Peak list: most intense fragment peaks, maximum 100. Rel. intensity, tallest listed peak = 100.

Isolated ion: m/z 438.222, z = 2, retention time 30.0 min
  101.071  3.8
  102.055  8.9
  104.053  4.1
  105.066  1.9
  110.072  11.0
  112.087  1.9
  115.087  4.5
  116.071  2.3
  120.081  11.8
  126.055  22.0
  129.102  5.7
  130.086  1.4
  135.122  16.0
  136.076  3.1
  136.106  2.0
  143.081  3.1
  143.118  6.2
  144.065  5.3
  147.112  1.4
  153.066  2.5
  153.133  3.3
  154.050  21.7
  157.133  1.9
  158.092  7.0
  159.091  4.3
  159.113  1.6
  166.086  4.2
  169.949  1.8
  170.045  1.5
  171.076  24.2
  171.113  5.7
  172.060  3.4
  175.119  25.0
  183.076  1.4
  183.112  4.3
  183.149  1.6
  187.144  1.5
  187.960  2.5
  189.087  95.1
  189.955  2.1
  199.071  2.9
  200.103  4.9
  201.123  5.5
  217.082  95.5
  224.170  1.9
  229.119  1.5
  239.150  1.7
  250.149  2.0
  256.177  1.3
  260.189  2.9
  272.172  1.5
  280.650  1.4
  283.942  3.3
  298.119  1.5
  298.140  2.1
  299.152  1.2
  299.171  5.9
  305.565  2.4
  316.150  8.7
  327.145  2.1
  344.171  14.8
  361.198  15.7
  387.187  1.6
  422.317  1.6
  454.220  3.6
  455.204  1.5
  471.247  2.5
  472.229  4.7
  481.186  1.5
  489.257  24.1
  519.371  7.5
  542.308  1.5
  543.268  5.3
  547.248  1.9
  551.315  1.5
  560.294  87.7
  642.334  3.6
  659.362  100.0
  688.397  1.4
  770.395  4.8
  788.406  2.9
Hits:
1. SEVAQWR, probability 99%
Elemental formula: C38H58N12O12
Calculated monoisotopic mass: 874.4297 Da
Backbone bonds with an ion: 6 of 6
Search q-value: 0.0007
Order taken from the database: none
Assignments:
m/z 175.119: y1
m/z 361.198: y2
m/z 489.257: y3
m/z 560.294: y4
m/z 280.650: y4++
m/z 659.362: y5
m/z 788.406: y6
m/z 217.082: b2
m/z 316.150: b3
m/z 387.187: b4
m/z 158.092: y1-NH3
m/z 344.171: y2-NH3
m/z 471.247: y3-H2O
m/z 472.229: y3-NH3
m/z 543.268: y4-NH3
m/z 642.334: y5-NH3
m/z 770.395: y6-H2O
m/z 199.071: b2-H2O
m/z 298.140: b3-H2O
m/z 189.087: a2
m/z 143.118: int VA-CO
m/z 171.113: int VA
m/z 200.103: int AQ
m/z 201.123: int EV-CO
m/z 229.119: int EV
m/z 299.171: int VAQ
m/z 101.071: imm Q
m/z 102.055: imm E
m/z 112.087: imm R-NH3
m/z 159.091: imm W

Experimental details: Source species: Mus musculus. Protein cleavage by trypsin. Acquired with HCD fragmentation.